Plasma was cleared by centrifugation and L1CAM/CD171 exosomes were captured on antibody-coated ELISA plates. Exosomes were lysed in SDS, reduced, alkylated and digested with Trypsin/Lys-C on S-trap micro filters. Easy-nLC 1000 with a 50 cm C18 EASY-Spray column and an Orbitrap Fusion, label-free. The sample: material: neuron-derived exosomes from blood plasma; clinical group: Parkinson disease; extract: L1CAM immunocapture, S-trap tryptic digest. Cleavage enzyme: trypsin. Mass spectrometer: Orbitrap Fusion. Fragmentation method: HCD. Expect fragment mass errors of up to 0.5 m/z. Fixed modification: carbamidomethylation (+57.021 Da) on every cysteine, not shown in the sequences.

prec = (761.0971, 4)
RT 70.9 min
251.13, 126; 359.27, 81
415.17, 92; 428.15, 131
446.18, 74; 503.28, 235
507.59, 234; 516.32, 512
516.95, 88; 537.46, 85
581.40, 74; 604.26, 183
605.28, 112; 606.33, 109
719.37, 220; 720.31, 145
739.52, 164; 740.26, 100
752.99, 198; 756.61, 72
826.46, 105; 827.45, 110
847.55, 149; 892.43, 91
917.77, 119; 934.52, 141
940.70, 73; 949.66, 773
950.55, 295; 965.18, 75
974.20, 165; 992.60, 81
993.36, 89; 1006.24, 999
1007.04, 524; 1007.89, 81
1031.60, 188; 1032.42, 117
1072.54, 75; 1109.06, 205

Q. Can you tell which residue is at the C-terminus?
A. Arginine, i.e. R.

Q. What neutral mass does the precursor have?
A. From (m/z − 1.00728) × 4 we get 3040.359 Da.

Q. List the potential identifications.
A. HLSQDTGSPSGM[+15.9949]RPWEDLPSQDTGSPSR
Confidence in the match: 98%

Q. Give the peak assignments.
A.
m/z 251.13: b2
m/z 359.27: y3
m/z 446.18: y4
m/z 503.28: y5
m/z 516.32: y10++
m/z 581.40: b5
m/z 604.26: y6
m/z 719.37: y7
m/z 739.52: b7 or y20+++
m/z 756.61: prec-H2O++++
m/z 826.46: b8
m/z 827.45: b15++ or y15-H2O++
m/z 847.55: y8
m/z 934.52: y9
m/z 940.70: b17-H2O++
m/z 949.66: b17++
m/z 992.60: b10-H2O
m/z 1006.24: b18++
m/z 1031.60: y10
m/z 1032.42: y10 13C